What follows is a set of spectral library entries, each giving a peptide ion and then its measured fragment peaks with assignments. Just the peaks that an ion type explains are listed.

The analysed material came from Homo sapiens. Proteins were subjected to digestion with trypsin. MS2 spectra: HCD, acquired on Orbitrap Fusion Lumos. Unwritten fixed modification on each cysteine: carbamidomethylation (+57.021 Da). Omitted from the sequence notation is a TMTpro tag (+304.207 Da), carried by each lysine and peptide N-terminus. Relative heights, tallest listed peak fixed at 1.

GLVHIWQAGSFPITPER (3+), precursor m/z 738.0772
356.23  1.000 = b4(2+); 574.39  0.884 = b3
110.07  0.538 = imm(H); 1074.55  0.343 = y10
1003.52  0.324 = y9; 1389.70  0.303 = y12+i
711.45  0.282 = b4; 1202.61  0.255 = y11
1388.69  0.245 = y12; 712.40  0.243 = y6
412.77  0.221 = b5(2+); 475.32  0.220 = b2
569.84  0.182 = b7(2+); 683.45  0.110 = a4
159.09  0.110 = imm(W); 175.12  0.102 = y1
946.50  0.098 = y8; 1185.59  0.094 = y11-NH3
384.19  0.090 = y3-NH3; 859.46  0.085 = y7
401.21  0.084 = y3; 824.53  0.083 = b5
120.08  0.071 = imm(F); 605.36  0.070 = b8(2+)
546.39  0.068 = a3; 502.26  0.065 = y4
305.21  0.065 = cleaved tag; 505.81  0.052 = b6(2+)
668.88  0.052 = b10-H2O(2+)+i; 315.14  0.050 = int. WQ
668.38  0.049 = b10-H2O(2+); 1502.78  0.045 = y13+i
634.37  0.041 = b9(2+)+i; 312.19  0.041 = int. PIT
1501.77  0.036 = y13; 251.15  0.036 = int. HI
223.15  0.036 = int. HI-CO; 300.17  0.034 = int. IW
633.87  0.032 = b9(2+); 796.54  0.032 = a5
362.24  0.031 = b1; 1056.54  0.026 = y10-H2O
Confidence in the match: 99%

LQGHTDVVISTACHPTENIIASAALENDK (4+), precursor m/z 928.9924
755.71  1.000 = b18(3+); 680.39  0.810 = y3
528.29  0.764 = b7(2+); 577.83  0.725 = b8(2+)
809.43  0.718 = y4; 793.41  0.661 = b19(3+)
1133.57  0.627 = b18(2+)+i; 478.76  0.537 = b6(2+)
451.32  0.526 = y1; 1189.61  0.516 = b19(2+)
1133.06  0.400 = b18(2+); 566.35  0.399 = y2
922.52  0.369 = y5; 897.49  0.368 = y14(2+)+i
634.37  0.241 = b9(2+); 896.99  0.223 = y14(2+)
993.55  0.217 = y6; 370.72  0.140 = b4(2+)
791.42  0.134 = y4-H2O; 418.30  0.127 = b1
912.97  0.127 = b14(2+)+i; 1246.15  0.114 = b20(2+)
792.41  0.103 = y4-NH3; 305.21  0.097 = cleaved tag
912.47  0.095 = b14(2+); 1064.59  0.095 = y7
677.88  0.089 = b10(2+); 1222.66  0.085 = y9
831.10  0.084 = b20(3+); 1151.62  0.079 = y8
854.78  0.079 = b21(3+); 1154.65  0.077 = b8
421.25  0.076 = b5(2+); 469.75  0.070 = b6-H2O(2+)
1281.67  0.068 = b21(2+); 663.36  0.068 = y3-NH3
1267.73  0.067 = b9; 754.92  0.067 = b12-H2O(2+)
1055.58  0.066 = b7; 1316.68  0.064 = b22-NH3(2+)
Confidence in the match: 99%

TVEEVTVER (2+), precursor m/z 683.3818
175.12  1.000 = y1; 763.42  0.721 = b4
603.35  0.443 = y5; 732.39  0.412 = y6
862.48  0.369 = b5; 963.53  0.360 = b6
960.50  0.344 = y8; 634.37  0.292 = b3
406.26  0.268 = b1; 945.52  0.260 = b6-H2O
674.38  0.259 = parent-H2O(2+); 505.33  0.203 = b2
861.43  0.188 = y7; 287.13  0.150 = y2-NH3
504.28  0.124 = y4; 304.16  0.113 = y2
1044.59  0.112 = b7-H2O; 403.23  0.091 = y3
158.09  0.089 = y1-NH3; 305.21  0.074 = cleaved tag
735.42  0.067 = a4; 487.25  0.059 = y4-NH3
386.20  0.056 = y3-NH3; 834.49  0.053 = a5
358.16  0.050 = int. VEE
Confidence in the match: 99%

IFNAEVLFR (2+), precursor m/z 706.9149
879.49  1.000 = b5; 995.53  0.928 = y8
418.30  0.723 = b1; 175.12  0.673 = y1
534.34  0.664 = y4; 978.56  0.568 = b6
390.30  0.353 = a1; 679.41  0.305 = b3
750.45  0.269 = b4; 305.21  0.267 = cleaved tag
1091.64  0.254 = b7; 305.16  0.252 = y2-NH3
848.46  0.216 = y7; 734.42  0.190 = y6
120.08  0.186 = imm(F); 418.24  0.183 = y3-NH3
565.37  0.143 = b2; 322.19  0.142 = y2
435.27  0.132 = y3; 158.09  0.130 = y1-NH3
462.20  0.098 = int. FNAE; 831.43  0.096 = y7-NH3
663.38  0.093 = y5; 698.40  0.092 = parent-NH3(2+)
851.49  0.091 = a5; 950.56  0.070 = a6
697.91  0.063 = parent-H2O(2+); 414.20  0.057 = int. NAEV
Confidence in the match: 99%

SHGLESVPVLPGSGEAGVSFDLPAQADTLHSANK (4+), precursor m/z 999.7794
1014.55  1.000 = b7; 498.78  0.938 = b7-H2O(2+)
449.24  0.934 = b6-H2O(2+); 458.25  0.596 = b6(2+)
778.92  0.560 = y12(2+); 1323.76  0.555 = b10
996.54  0.544 = b7-H2O; 414.73  0.472 = b5(2+)
723.43  0.460 = y4; 860.49  0.393 = y5
891.79  0.387 = y24(3+); 1210.67  0.372 = b9
1556.83  0.372 = y12; 605.84  0.344 = b9(2+)
507.78  0.335 = b7(2+); 1010.03  0.328 = y16(2+)
1337.17  0.321 = y24(2+); 169.13  0.307 = int. VP-CO
915.48  0.282 = b6; 556.31  0.270 = b8(2+)
835.46  0.247 = y13(2+); 428.18  0.244 = int. PGSGE
828.45  0.223 = b5; 986.56  0.197 = a7
197.13  0.193 = int. VP; 293.67  0.191 = b3(2+)
897.47  0.180 = b6-H2O; 350.21  0.176 = b4(2+)
1088.07  0.175 = y18(2+); 636.40  0.170 = y3
1260.68  0.166 = y9; 310.21  0.155 = int. PVL
499.21  0.134 = int. PGSGEA; 451.32  0.134 = y1
565.36  0.133 = y2; 1189.65  0.131 = y8
430.75  0.129 = y5(2+); 892.98  0.124 = y14(2+)
1074.62  0.123 = y7; 966.51  0.116 = y15(2+)
529.30  0.111 = b2; 350.13  0.109 = int. SFD
1123.59  0.108 = y19(2+); 973.57  0.098 = y6
1295.77  0.093 = a10; 483.22  0.088 = int. PAQAD
586.33  0.084 = b3; 699.41  0.083 = b4
1669.92  0.081 = y13; 662.38  0.081 = b10(2+)
1059.56  0.079 = y17(2+); 547.30  0.077 = b8-H2O(2+)
Confidence in the match: 99%